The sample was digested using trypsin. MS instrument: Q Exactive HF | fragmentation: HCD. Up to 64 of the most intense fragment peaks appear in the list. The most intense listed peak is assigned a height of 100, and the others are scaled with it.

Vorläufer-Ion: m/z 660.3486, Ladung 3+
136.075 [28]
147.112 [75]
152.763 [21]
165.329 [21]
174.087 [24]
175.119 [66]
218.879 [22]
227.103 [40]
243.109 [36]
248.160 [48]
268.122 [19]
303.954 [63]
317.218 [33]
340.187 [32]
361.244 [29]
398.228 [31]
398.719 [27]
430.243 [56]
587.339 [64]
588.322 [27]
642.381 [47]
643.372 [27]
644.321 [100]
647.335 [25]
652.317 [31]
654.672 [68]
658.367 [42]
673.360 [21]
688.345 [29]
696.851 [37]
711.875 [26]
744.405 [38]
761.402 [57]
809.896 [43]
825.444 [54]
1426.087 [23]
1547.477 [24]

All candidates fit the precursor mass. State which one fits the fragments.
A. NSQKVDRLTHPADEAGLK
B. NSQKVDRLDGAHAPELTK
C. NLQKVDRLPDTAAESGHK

Answer: B

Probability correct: 99%
Labelled peaks: y(1) = 147.112, a(2) = 174.087, internal PE = 227.103, y(2) = 248.160, internal PEL = 340.187, y(3) = 361.244, y(5) = 587.339, p-NH3(3+) = 654.672, y(6) = 658.367, b(13)-NH3(2+) = 688.345, b(13)(2+) = 696.851, y(13)(2+) = 711.875, y(14)(2+) = 761.402, b(15)(2+) = 809.896, y(15)(2+) = 825.444